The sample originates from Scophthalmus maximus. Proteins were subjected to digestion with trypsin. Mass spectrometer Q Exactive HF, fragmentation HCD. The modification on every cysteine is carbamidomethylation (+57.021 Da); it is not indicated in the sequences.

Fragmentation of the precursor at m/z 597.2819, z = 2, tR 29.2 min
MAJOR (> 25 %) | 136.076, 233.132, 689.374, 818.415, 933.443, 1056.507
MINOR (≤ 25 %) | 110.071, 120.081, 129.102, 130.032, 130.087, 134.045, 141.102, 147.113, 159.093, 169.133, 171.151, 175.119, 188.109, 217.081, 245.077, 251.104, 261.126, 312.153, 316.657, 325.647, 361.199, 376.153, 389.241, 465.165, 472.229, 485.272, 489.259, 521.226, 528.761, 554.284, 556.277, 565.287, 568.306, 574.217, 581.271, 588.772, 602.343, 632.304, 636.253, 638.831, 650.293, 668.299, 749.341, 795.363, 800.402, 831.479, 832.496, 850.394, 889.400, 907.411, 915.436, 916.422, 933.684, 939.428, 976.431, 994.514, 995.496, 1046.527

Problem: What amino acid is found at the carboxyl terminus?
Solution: Arginine, written R.

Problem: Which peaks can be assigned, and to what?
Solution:
  175.119 y1
  361.199 y2
  489.259 y3
  602.343 y4
  689.374 y5
  818.415 y6
  933.443 y7
  1046.527 y8
  261.126 b2
  376.153 b3
  472.229 y3-NH3
  800.402 y6-H2O
  915.436 y7-H2O
  916.422 y7-NH3
  312.153 b3-CH4SO
  574.217 b5-H2O
  233.132 a2
  565.287 prec-CH4SO²⁺
  588.772 prec-NH3²⁺
  217.081 internal-ES
  245.077 internal-DE
  159.093 imm. W

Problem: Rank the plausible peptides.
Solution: M[+15.9949]IDESLQWR - 99%
Apparently also in the isolation window: KGADIM[+15.9949]YSGTIDCWR, 3+, precursor 596.94. Ions: b5 485.272, y3 521.226, b6 632.304, y4 636.253, y5 749.341, y6 850.394, y7 907.411, b9 939.428